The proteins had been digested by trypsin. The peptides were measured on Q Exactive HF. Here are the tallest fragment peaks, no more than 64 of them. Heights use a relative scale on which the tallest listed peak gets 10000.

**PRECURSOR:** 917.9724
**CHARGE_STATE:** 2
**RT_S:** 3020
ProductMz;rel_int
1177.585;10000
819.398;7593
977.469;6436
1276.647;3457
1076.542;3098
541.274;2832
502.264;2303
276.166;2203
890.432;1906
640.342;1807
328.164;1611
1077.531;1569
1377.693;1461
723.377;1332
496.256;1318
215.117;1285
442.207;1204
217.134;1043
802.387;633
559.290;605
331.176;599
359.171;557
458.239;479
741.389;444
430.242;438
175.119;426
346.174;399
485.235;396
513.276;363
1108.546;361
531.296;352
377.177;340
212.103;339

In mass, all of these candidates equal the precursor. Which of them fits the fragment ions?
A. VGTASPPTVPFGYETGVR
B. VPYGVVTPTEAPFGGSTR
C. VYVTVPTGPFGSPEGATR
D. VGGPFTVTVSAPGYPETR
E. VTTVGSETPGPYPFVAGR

D
Ion types: b and y; matched: 2 for A, 2 for B, 2 for C, 12 for D and 2 for E.

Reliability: 0.99
What each peak is:
1177.585: y11
819.398: y7
977.469: y9
1276.647: y12
1076.542: y10
541.274: b6-H2O
502.264: y4
276.166: y2
890.432: y8
640.342: b7-H2O
328.164: int PFT-H2O
1377.693: y13
802.387: y7-NH3
559.290: b6
359.171: int GGPF
458.239: b5
741.389: b8-H2O
430.242: a5
175.119: y1
346.174: int PFT
485.235: y4-NH3
531.296: a6
212.103: int GGP